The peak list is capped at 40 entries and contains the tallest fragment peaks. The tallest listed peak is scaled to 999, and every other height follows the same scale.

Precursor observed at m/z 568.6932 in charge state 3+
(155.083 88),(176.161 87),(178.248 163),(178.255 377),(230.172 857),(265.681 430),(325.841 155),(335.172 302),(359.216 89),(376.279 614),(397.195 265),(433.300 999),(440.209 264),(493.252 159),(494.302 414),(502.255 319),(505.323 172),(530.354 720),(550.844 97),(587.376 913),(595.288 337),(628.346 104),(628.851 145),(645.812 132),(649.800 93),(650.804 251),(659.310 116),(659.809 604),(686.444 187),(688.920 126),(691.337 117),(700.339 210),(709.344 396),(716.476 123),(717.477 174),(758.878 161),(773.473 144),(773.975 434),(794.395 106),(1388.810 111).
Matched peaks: 376.279: y1 +K(+229.16), 505.323: y2 +E, 717.477: y4 +LV, 494.302: b5++, 550.844: b6++ +L, 230.172: whole tag
Top hit: (+229.16)-VK(+229.16)EGDLVEK(+229.16) (prob. 90%)
Theoretical neutral mass: 1703.0438 Da | Mass error: +8.2 ppm | Intensity explained: 20% | Backbone bonds with an ion: 4 of 8 | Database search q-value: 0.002 | Protein: Secretion protein HlyD family protein (Dhaf_2016, B8FRD8) | Location: 80-88 | Species: Desulfitobacterium hafniense | Order not shown by the fragments: V1-D5

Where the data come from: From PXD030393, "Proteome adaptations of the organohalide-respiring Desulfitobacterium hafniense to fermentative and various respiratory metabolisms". The sample is from Desulfitobacterium hafniense DCB-2. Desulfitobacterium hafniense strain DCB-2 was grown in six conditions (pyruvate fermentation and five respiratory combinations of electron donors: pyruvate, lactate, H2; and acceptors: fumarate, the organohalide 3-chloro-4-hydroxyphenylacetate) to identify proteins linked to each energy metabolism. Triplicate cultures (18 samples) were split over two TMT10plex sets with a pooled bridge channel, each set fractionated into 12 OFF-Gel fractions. Recorded for this sample: strain: DCB-2; material: cells; extract: OFF-Gel peptide fraction; fraction: 03. The proteins had been digested by trypsin. The fragmentation method was HCD, and the measurements were made on Orbitrap Fusion Lumos.